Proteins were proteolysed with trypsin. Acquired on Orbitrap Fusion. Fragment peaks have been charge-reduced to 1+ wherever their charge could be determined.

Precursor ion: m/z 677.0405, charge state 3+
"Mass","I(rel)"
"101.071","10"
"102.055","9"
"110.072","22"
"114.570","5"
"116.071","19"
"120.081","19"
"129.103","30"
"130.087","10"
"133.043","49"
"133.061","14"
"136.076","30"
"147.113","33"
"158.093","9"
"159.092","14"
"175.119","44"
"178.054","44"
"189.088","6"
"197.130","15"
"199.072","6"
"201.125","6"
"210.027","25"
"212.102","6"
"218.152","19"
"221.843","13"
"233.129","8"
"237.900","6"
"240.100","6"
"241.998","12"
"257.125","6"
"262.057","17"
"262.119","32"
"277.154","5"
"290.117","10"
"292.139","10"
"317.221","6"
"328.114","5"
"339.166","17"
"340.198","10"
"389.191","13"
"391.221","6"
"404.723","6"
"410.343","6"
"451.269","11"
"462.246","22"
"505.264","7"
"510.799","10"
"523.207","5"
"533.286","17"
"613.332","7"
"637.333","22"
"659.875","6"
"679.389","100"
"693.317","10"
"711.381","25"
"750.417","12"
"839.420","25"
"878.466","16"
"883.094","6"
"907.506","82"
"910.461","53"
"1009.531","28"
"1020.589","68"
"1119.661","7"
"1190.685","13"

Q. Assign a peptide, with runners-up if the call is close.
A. LLSHPYPVIVAC(cam)PGHAVAK
Confidence: near certain, 99%

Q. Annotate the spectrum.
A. imm. H (110.07), y1-H2O (129.10), y1-NH3 (130.09), imm. C(cam) (133.04), imm. Y (136.08), y1 (147.11), internal-PV (197.13), y2-NH3 (201.13), y2 (218.15), internal-PGH (292.14), y3 (317.22), y7++ (340.20), b7++ (404.72), b4 (451.27), internal-PGHAV (462.25), y10++ (505.26), b9++ (510.80), internal-PGHAVA (533.29), y13++ (659.88), y7 (679.39), b6 (711.38), y8 (839.42), b8 (907.51), y9 (910.46), y10 (1009.53), b9 (1020.59), b10 (1119.66), b11 (1190.69)

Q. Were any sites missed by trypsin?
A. Zero missed sites.